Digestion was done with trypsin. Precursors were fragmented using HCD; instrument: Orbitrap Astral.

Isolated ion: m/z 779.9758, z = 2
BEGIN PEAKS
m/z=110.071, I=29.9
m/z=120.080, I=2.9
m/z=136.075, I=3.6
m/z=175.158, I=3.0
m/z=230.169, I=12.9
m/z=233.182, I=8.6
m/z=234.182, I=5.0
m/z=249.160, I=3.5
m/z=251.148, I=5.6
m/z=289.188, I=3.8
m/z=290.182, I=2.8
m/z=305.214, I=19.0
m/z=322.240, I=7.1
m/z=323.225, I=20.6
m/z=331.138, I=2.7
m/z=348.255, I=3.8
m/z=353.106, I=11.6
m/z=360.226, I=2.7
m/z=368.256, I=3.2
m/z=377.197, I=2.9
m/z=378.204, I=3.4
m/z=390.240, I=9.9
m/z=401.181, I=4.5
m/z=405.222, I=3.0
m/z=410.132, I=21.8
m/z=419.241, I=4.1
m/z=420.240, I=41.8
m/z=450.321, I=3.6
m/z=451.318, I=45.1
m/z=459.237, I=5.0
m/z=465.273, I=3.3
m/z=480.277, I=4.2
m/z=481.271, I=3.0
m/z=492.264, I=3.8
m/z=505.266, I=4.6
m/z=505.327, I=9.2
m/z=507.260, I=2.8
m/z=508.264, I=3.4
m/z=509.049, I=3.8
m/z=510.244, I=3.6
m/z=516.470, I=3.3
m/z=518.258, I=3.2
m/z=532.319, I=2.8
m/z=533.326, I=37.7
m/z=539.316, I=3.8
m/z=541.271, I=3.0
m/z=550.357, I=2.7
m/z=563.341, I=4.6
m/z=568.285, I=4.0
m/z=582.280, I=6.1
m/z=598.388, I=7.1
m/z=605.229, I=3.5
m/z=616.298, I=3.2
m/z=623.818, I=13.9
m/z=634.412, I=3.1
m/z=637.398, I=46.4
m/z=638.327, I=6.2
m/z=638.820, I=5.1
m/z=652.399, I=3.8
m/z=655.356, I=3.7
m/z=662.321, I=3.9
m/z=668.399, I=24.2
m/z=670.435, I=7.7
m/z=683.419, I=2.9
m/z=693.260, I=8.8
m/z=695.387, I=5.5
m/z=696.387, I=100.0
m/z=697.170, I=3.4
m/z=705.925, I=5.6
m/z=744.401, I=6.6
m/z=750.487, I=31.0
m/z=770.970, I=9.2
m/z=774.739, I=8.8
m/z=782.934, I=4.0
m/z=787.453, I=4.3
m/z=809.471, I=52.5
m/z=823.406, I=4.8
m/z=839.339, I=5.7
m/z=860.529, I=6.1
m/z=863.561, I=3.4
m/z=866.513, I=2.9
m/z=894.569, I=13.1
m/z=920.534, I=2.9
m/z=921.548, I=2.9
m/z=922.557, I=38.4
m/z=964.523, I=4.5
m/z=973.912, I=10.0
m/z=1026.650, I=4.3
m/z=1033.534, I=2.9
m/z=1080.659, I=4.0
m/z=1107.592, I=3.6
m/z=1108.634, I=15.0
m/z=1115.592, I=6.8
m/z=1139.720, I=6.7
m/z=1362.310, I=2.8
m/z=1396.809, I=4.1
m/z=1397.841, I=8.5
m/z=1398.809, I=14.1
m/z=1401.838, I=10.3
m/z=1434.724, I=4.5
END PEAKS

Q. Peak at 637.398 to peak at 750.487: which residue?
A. Spacing 113.089 -> leucine or isoleucine (L/I), residue mass 113.084.

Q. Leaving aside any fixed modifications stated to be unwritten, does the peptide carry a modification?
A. Yes, a TMTpro tag on the N-terminus and a TMTpro tag on K7.

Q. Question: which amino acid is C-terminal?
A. K, that is, lysine.

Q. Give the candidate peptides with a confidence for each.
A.
* [TMTpro]-DLYILWK[TMTpro] 0.99

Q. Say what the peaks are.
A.
- b(3), 696.387
- b(4), 809.471
- y(2), 637.398
- y(1), 451.318
- b(1), 420.240
- b(5), 922.557
- b(2), 533.326
- y(3), 750.487
- a(3), 668.399
- cleaved tag, 305.214
- b(6), 1108.634
- internal LYI, 390.240
- a(2), 505.327
- parent-H2O^2, 770.970
- y(6), 1139.720
- imm. Y, 136.075
- y(4), 863.561

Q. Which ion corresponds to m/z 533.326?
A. The signal at m/z 533.326 corresponds to b(2), namely the first 2 residues (DL), charge 1+.

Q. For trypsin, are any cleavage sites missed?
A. Zero.

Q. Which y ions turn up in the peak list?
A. y1, y2, y3, y4 and y6.